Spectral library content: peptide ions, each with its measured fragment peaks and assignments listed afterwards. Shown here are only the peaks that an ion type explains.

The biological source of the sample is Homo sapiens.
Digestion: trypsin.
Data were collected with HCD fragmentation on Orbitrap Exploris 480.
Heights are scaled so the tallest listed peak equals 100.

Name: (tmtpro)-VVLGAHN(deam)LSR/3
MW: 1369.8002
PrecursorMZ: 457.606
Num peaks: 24
110.071 100 H immonium
158.092 8 y1-NH3
175.119 31 y1
245.124 7 y2-NH3
253.092 6 internal HN(deam)
305.159 7 y5-H2O++
305.214 11 cleaved tag
314.164 22 y5++
375.234 55 y3
376.287 11 a1
378.193 8 y7++
404.282 50 b1
473.233 8 y4-NH3
490.261 59 y4
503.350 51 b2
616.434 11 b3
627.319 17 y5
673.455 32 b4
698.356 6 y6
716.498 7 a5
744.492 21 b5
755.377 28 y7
868.461 17 y8
967.530 13 y9
ID confidence: confident, 99%

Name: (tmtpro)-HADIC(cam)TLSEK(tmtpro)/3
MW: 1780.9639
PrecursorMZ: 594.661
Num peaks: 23
201.123 4 internal LS
221.640 12 b1++
257.158 5 b2++
305.214 7 cleaved tag
314.672 100 b3++
371.213 24 b4++
414.277 3 a1
442.272 13 b1
451.229 10 b5++
451.319 26 y1
492.747 9 b6-H2O++
513.309 6 b2
562.351 4 y2-H2O
580.361 18 y2
628.336 47 b3
649.383 3 y3-H2O
667.393 52 y3
713.425 4 a4
741.420 21 b4
780.477 13 y4
881.524 9 y5
901.450 4 b5
984.486 3 b6-H2O
ID confidence: confident, 99%

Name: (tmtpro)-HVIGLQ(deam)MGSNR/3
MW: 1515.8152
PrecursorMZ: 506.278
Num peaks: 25
110.071 17 H immonium
112.087 4 R-NH3 immonium
143.118 5 internal IG-CO
171.113 3 internal IG
175.119 21 y1
221.640 29 b1++
271.175 11 b2++
272.136 4 y2-NH3
300.155 4 internal GLQ(deam)
305.214 49 cleaved tag
356.226 10 b4++
414.278 17 a1
416.190 5 y4-NH3
433.215 13 y4
442.273 100 b1
513.347 6 a2
541.341 29 b2
547.231 4 y5-NH3
564.255 24 y5
675.291 5 y6-H2O
693.298 22 y6
711.449 5 b4
806.383 9 y7
863.402 47 y8
976.486 12 y9
ID confidence: confident, 99%

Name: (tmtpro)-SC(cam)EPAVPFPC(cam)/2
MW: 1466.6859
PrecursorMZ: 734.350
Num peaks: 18
120.081 7 F immonium
169.097 2 internal PA
179.048 22 y1
217.133 6 internal PF-CO
245.128 4 internal PF
276.101 100 y2
305.214 8 cleaved tag
392.247 3 b1
423.168 4 y3
520.222 3 y4
552.275 4 b2
653.323 5 a3
681.318 24 b3
778.371 5 b4
821.413 9 a5
849.407 37 b5
920.482 8 a6
948.477 19 b6
ID confidence: confident, 99%

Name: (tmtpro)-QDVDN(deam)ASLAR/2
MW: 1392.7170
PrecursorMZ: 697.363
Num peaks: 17
158.092 13 y1-NH3
175.119 58 y1
229.129 8 y2-NH3
305.214 31 cleaved tag
433.272 15 b1
517.309 100 y5
548.299 25 b2
632.335 55 y6
647.365 9 b3
747.360 6 y7
762.394 16 b4
846.429 51 y8
877.420 37 b5
948.454 10 b6
961.454 17 y9
1017.478 16 b7-H2O
1035.491 16 b7
ID confidence: confident, 99%